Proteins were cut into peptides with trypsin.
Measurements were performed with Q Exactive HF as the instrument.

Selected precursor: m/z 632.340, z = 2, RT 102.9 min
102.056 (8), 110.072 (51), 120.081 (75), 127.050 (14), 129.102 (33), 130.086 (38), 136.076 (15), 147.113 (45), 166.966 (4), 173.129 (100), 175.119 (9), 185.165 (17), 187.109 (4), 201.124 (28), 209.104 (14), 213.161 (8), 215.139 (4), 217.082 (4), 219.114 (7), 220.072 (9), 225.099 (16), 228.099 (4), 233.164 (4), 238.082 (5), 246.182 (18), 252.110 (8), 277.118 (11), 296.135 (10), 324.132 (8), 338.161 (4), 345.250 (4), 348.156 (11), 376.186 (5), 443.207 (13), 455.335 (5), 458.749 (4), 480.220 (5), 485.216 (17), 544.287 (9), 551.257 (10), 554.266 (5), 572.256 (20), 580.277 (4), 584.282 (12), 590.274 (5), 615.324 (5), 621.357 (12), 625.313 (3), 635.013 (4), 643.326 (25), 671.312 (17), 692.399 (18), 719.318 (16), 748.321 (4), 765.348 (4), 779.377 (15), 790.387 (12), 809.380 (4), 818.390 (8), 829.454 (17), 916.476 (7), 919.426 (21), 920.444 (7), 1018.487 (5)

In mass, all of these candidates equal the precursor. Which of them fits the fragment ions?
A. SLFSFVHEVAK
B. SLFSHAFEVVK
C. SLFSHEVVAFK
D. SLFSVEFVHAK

Answer: B
Ion types: b and y; matched: 5 for A, 13 for B, 6 for C and 5 for D.

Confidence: 99%
Fragment annotation: 102.056 (imm. E), 110.072 (imm. H), 120.081 (imm. F), 129.102 (y1-18), 130.086 (y1-17), 147.113 (y1), 173.129 (a2), 201.124 (b2), 209.104 (internal-HA), 219.114 (internal-AF), 225.099 (internal-SH), 246.182 (y2), 277.118 (internal-FE), 296.135 (internal-SHA), 345.250 (y3), 348.156 (internal-AFE), 376.186 (internal-FEV), 443.207 (internal-FSHA), 458.749 (y8^2), 485.216 (internal-HAFE), 554.266 (b5-18), 615.324 (a6), 621.357 (y5), 625.313 (b6-18), 643.326 (b6), 692.399 (y6), 790.387 (b7), 829.454 (y7), 916.476 (y8), 919.426 (b8), 1018.487 (b9)